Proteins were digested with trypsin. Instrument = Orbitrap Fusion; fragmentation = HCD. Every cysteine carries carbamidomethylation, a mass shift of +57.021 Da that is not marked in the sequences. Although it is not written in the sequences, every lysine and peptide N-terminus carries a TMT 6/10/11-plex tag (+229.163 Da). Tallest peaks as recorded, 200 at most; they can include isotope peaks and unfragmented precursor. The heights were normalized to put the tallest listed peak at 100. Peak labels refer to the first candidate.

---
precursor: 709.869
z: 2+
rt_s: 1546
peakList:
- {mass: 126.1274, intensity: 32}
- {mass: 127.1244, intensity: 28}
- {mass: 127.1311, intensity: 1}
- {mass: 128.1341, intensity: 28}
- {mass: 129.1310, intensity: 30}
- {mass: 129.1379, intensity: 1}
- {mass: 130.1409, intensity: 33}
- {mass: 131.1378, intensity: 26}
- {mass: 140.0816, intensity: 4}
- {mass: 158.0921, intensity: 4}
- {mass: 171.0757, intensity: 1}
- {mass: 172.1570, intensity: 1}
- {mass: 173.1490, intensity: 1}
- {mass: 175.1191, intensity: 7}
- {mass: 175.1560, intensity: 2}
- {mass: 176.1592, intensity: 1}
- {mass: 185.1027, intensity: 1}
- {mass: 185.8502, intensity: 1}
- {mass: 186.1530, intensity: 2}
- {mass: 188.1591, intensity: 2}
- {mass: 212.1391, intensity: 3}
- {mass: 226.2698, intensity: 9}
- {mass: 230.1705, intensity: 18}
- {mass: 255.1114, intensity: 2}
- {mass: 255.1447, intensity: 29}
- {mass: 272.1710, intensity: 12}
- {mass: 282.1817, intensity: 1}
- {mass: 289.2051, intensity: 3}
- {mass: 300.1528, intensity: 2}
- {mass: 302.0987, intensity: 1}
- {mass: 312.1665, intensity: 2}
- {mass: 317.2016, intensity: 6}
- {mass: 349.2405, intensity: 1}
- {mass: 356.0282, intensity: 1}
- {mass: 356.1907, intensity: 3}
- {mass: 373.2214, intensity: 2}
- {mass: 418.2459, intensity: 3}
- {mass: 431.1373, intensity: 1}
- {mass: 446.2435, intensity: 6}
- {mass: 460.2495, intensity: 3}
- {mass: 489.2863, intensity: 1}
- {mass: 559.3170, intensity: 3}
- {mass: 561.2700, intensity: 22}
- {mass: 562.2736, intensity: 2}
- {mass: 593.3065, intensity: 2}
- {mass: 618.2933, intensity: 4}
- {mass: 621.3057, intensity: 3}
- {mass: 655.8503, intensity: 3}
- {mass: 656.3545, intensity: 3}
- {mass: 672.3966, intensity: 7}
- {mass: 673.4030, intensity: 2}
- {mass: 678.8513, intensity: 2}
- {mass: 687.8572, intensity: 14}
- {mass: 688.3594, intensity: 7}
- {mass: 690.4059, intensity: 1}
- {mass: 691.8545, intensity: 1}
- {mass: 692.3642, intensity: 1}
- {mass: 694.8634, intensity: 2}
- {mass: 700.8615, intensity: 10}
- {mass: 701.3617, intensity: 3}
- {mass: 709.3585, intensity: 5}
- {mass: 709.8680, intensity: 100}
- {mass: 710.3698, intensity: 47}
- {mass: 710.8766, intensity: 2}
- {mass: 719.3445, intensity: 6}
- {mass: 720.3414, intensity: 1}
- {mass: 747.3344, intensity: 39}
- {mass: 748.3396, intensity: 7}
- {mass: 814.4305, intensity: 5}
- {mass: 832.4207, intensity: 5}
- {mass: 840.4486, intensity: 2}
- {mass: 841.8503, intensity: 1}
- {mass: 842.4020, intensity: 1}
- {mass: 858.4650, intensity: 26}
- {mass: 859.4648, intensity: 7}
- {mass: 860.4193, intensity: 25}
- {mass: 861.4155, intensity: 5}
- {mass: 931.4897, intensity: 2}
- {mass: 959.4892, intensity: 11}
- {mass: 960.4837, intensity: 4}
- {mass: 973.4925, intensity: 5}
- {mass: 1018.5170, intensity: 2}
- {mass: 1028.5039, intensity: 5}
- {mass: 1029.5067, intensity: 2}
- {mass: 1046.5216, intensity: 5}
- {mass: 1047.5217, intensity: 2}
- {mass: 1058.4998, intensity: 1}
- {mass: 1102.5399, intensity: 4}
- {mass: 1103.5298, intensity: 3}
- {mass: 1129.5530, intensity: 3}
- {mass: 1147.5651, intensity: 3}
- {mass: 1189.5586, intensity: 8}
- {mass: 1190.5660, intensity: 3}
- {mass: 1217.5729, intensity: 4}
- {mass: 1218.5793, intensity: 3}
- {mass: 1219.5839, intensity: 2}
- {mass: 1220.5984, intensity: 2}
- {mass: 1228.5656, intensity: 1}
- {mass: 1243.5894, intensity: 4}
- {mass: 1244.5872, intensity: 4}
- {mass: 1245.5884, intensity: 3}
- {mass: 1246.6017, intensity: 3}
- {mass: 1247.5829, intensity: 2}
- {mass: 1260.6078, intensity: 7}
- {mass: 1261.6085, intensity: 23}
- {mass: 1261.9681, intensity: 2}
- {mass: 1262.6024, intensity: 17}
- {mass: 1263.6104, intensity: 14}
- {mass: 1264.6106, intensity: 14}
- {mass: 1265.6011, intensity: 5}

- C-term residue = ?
  It is arginine (R).

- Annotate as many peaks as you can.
  - tag reporter, 126.1274
- tag reporter, 127.1244
- tag reporter, 127.1311
- tag reporter, 128.1341
- tag reporter, 129.1310
- tag reporter, 129.1379
- tag reporter, 130.1409
- tag reporter, 131.1378
- y1-NH3, 158.0921
- y1, 175.1191
- whole tag, 230.1705
- y2-NH3, 255.1447
- y2, 272.1710
- a1, 289.2051
- int(GEI), 300.1528
- int(EDG), 302.0987
- b1, 317.2016
- y3-NH3, 356.1907
- y3, 373.2214
- a2, 418.2459
- int(EDGE), 431.1373
- b2, 446.2435
- y4, 460.2495
- y5, 559.3170
- b3, 561.2700
- b3 13C, 562.2736
- b4, 618.2933
- y6, 672.3966
- y6 13C, 673.4030
- precursor-H2O++, 700.8615
- precursor-H2O++ 13C, 701.3617
- precursor++, 709.8680
- precursor++ 13C, 710.3698
- precursor++ 13C2, 710.8766
- a5, 719.3445
- a5 13C, 720.3414
- b5, 747.3344
- b5 13C, 748.3396
- a6, 832.4207
- y8-H2O, 840.4486
- b6-H2O, 842.4020
- y8, 858.4650
- y8 13C, 859.4648
- b6, 860.4193
- b6 13C, 861.4155
- a7, 931.4897
- b7, 959.4892
- y9, 973.4925
- a8, 1018.5170
- b8-H2O, 1028.5039
- b8-H2O 13C, 1029.5067
- b8, 1046.5216
- b8 13C, 1047.5217
- y10, 1102.5399
- b9-H2O, 1129.5530
- b9, 1147.5651

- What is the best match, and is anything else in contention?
  SEDGEIVSTPR
ID confidence: 0.99